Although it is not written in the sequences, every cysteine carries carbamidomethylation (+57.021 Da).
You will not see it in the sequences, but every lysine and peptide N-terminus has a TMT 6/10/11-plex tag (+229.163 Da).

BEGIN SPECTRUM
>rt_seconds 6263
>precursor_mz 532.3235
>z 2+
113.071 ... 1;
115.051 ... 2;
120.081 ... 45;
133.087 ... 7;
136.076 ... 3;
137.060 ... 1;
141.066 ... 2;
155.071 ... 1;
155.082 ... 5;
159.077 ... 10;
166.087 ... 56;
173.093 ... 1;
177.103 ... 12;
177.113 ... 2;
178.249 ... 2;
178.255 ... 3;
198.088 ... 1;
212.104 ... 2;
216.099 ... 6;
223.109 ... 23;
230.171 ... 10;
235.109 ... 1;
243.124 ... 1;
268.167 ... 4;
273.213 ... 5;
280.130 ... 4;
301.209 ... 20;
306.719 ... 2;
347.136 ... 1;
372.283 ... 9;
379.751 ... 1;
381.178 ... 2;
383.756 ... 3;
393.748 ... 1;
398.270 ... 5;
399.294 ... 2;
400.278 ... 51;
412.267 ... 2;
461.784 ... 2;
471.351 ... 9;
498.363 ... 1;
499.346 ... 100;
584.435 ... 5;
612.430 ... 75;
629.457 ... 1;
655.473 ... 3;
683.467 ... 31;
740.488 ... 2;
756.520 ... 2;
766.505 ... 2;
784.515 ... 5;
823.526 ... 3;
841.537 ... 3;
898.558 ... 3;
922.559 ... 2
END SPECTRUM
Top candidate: AVVLATGGF
Estimated confidence: 0.99
Elemental formula: C47[13C]4H83N10[15N]O13
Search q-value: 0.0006
Precursor neutral mass: 1062.632 Da
Order taken from the database: none
Fragment ions: 499.346 b(3), 612.430 b(4), 166.087 y(1), 400.278 b(2), 120.081 F immonium, 683.467 b(5), 223.109 y(2), 301.209 b(1), 159.077 int(TG), 230.171 cleaved tag, 471.351 a(3), 372.283 a(2), 216.099 int(TGG), 784.515 b(6), 273.213 a(1), 584.435 a(4), 155.082 int(AT-H2O), 280.130 y(3), 841.537 b(7), 898.558 b(8), 823.526 b(7)-H2O, 655.473 a(5), 766.505 b(6)-H2O, 756.520 a(6), 115.051 int(GG), 381.178 y(4), 141.066 int(TG-H2O), 173.093 int(AT), 198.088 int(TGG-H2O)

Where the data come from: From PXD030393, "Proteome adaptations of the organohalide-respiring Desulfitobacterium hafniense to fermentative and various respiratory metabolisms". Material from Desulfitobacterium hafniense DCB-2 was analysed. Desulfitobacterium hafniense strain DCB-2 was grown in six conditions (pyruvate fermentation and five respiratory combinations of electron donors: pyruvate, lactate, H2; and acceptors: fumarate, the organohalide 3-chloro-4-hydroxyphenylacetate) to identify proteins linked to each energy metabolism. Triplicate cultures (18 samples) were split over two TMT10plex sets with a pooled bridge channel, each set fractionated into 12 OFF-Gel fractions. Sample conditions: strain: DCB-2; material: cells; extract: OFF-Gel peptide fraction; fraction: 03. Proteins were digested with trypsin. Spectra were acquired by HCD fragmentation; the instrument was Orbitrap Fusion Lumos.